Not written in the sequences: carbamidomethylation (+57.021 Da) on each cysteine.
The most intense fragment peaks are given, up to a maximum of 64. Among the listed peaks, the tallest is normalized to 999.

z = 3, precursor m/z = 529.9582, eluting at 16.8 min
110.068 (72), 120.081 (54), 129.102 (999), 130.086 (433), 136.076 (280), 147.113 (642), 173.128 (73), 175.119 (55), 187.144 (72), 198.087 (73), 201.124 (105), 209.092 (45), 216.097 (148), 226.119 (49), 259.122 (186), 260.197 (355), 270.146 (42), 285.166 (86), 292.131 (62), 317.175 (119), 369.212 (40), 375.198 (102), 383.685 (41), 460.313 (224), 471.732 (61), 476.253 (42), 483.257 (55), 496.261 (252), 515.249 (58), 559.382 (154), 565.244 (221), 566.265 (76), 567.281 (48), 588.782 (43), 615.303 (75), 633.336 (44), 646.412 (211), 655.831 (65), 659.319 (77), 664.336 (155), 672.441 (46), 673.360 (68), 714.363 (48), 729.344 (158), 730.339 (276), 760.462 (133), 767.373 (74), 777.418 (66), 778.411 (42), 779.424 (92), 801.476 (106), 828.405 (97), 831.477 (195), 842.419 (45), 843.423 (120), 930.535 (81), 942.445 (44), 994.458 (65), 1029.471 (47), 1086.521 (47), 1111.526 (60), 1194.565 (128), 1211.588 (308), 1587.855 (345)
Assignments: 129.10 [y1-H2O], 130.09 [y1-NH3], 147.11 [y1], 226.12 [b2-NH3], 260.20 [y2], 460.31 [y4], 471.73 [b7++], 515.25 [b8++], 559.38 [y5], 615.30 [b10++], 646.41 [y6], 655.83 [b11-H2O++], 673.36 [y11++], 714.36 [b5], 760.46 [y7], 828.41 [b6], 942.45 [b7], 1029.47 [b8], 1111.53 [b9-NH3], 1211.59 [b10-H2O], 1587.86 [prec]
Putative IDs:
- NKREWNNSVTVIK - 99%
PTMs: none
Precursor error: -0.1 ppm
Share of listed intensity explained: 52%
Bond coverage: 9 of 12
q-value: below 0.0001
Protein match: Protein arginine N-methyltransferase (SMACR_02353, A0A8S8ZTB2)
Measured neutral mass: 1586.853 Da
Stretches of unproven order: N1-K2, R3-W5

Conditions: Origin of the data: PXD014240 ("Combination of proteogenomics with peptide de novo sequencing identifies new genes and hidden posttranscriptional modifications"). organism=Sordaria macrospora. Recorded for this sample: strain: R19027 (wild type); genotype: wild type; genome: PRJNA391581; material: mycelium; time: 7 days; medium: BMM liquid medium; method: trypsin digestion, pH 8. The proteins were cleaved with trypsin.